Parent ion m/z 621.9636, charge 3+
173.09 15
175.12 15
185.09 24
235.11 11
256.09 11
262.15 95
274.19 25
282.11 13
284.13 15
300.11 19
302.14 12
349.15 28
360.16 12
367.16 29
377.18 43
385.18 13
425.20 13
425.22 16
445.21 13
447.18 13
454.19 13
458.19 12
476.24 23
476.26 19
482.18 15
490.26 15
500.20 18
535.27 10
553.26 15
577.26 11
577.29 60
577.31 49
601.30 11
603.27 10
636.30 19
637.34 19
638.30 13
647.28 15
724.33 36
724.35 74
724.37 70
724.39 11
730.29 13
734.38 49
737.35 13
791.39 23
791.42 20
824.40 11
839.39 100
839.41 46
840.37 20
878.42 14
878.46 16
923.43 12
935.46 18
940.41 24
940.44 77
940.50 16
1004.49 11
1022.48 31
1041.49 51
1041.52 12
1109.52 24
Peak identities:
175.12  y1+
274.19  y2+
490.26  y4+
637.34  y5+
734.38  y6+
878.42  y8+
935.46  y9+
1022.48  y10+
1109.52  y11+
425.22  b4+
1004.49  y10-H2O+
535.27  b5-H2O+
636.30  b6-H2O+
737.35  b7-H2O+
824.40  b8-H2O+
Best match: HTSVQTTSSGSGPFTDVR
Est. probability: 99%
Could also be: nothing close
Calculated monoisotopic mass: 1862.8759 Da; Precursor error: -3.7 ppm; Matched intensity: 18%; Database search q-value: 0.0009

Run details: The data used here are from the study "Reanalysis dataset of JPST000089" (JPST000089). The sample was sourced from Homo sapiens. Proteins were proteolysed with trypsin. Source instrument: TripleTOF 5600.